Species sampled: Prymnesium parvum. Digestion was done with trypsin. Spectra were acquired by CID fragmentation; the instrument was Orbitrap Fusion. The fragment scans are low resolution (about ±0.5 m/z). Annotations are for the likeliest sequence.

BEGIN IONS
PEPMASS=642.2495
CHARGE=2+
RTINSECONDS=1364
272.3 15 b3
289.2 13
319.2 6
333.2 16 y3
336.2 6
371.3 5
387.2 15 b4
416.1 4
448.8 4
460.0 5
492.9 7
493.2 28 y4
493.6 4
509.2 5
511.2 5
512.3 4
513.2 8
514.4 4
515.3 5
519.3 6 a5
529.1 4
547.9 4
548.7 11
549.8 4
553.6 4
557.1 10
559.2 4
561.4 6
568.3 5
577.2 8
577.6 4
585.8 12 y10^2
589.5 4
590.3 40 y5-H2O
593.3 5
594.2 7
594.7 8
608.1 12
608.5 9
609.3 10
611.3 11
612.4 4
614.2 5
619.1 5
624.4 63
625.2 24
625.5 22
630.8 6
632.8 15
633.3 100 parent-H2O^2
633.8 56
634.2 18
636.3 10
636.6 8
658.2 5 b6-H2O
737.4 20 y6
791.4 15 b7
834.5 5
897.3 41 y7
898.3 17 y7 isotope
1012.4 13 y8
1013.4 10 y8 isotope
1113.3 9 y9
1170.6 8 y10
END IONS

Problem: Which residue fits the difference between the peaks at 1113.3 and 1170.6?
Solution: A difference of 57.3 is observed; it matches glycine (G), residue mass 57.0.

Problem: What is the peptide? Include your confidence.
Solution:
1. LGTDC(cam)EDC(cam)GTR (0.99)

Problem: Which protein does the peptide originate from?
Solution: Uncharacterized protein (AB1Y20_004688, A0AB34IXI0), residues 340 to 350.

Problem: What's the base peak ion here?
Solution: The peak at m/z 633.3 is assigned to parent-H2O^2, which represents the whole peptide after loss of water.

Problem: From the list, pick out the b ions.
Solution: b3, b4 and b7.